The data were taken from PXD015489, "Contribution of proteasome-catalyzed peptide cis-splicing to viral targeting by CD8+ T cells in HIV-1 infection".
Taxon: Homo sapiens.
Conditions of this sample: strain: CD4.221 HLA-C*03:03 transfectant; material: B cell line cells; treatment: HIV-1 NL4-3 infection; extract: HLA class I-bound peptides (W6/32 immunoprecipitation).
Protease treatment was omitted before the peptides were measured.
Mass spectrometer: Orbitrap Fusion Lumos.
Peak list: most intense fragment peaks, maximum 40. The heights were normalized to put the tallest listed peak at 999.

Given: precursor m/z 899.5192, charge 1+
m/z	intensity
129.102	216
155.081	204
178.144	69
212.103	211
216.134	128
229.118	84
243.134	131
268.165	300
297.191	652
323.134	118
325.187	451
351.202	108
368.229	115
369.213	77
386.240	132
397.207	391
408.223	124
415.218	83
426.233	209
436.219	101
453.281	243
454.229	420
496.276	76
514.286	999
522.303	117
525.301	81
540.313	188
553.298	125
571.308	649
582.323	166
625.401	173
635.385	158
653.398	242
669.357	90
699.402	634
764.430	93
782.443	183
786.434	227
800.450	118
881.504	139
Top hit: LSKGPGLEV
ID confidence: very strong
Mods: none | Chemical formula: C40H70N10O13 | Calculated mass: 898.5124 Da | Share of listed intensity explained: 69% | Bonds covered: 7 of 8 | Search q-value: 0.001 | Source protein: FH1/FH2 domain-containing protein 1 (FHOD1, Q9Y613) | Species: Homo sapiens | Precursor neutral mass: 898.512 Da | Order not fixed by the main ion series: P5-G6
Assignments: [(155.081, "internal-GP"), (212.103, "internal-GPG"), (216.134, "internal-SK"), (229.118, "y2-H2O"), (243.134, "internal-LE"), (268.165, "internal-PGL"), (325.187, "internal-GPGL"), (368.229, "b4-H2O"), (369.213, "b4-NH3"), (386.240, "b4"), (397.207, "internal-PGLE"), (496.276, "y5-H2O"), (514.286, "y5"), (522.303, "b6-H2O"), (540.313, "b6"), (553.298, "y6-H2O"), (571.308, "y6"), (625.401, "a7"), (635.385, "b7-H2O"), (653.398, "b7"), (699.402, "y7"), (764.430, "b8-H2O"), (782.443, "b8"), (786.434, "y8"), (881.504, "prec-H2O")]